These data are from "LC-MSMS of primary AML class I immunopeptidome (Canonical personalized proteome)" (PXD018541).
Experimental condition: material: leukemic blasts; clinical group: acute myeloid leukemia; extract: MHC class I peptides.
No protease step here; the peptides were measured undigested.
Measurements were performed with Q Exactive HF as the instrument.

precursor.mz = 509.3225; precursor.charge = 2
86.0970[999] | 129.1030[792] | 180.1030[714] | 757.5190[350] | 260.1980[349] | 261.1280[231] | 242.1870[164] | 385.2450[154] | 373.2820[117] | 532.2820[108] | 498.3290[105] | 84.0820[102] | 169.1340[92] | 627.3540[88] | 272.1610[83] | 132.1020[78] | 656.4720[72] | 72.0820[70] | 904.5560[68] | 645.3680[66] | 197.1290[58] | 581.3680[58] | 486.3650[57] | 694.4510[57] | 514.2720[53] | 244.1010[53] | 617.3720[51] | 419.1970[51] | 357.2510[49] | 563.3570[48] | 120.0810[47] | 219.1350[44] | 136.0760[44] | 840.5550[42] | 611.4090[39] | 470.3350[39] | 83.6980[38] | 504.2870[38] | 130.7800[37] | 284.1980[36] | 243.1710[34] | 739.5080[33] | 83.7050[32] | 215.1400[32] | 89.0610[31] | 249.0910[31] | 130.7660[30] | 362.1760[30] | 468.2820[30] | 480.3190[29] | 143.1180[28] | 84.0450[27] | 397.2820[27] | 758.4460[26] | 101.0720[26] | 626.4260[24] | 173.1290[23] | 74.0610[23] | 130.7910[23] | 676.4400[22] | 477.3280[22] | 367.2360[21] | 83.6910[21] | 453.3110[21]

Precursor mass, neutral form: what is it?
Neutral mass = 2 × (m/z − 1.00728) = 1016.630 Da.

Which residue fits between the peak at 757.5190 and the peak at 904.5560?
With a residue mass of 147.0354, methionine (M) with oxidation matches the gap of 147.0370.

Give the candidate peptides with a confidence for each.
LM(ox)TGLILKL
Conf.: 0.99

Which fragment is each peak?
{"74.0610": "immonium T", "84.0820": "immonium K-NH3", "86.0970": "immonium L/I", "132.1020": "y1+", "197.1290": "b2-CH4SO+", "242.1870": "y2-H2O+", "243.1710": "y2-NH3+", "249.0910": "int. M(ox)T", "260.1980": "y2+", "261.1280": "b2+", "272.1610": "int. TGL", "284.1980": "int. GLI", "362.1760": "b3+", "373.2820": "y3+", "385.2450": "int. TGLI", "397.2820": "int. GLIL", "419.1970": "b4+", "468.2820": "b5-CH4SO+", "477.3280": "precursor-CH4SO++", "486.3650": "y4+", "504.2870": "a5+", "514.2720": "b5-H2O+", "532.2820": "b5+", "581.3680": "b6-CH4SO+", "617.3720": "a6+", "627.3540": "b6-H2O+", "645.3680": "b6+", "656.4720": "y6+", "694.4510": "b7-CH4SO+", "739.5080": "y7-H2O+", "757.5190": "y7+", "758.4460": "b7+", "840.5550": "y8-CH4SO+", "904.5560": "y8+"}

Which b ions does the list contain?
b2, b3, b4, b5, b6 and b7.

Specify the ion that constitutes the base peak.
The identity of the m/z 86.0970 peak is immonium L/I: the immonium ion of leucine or isoleucine.

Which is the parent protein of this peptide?
Ammonium transporter Rh type A (RHAG, Q02094), residues 377 to 385.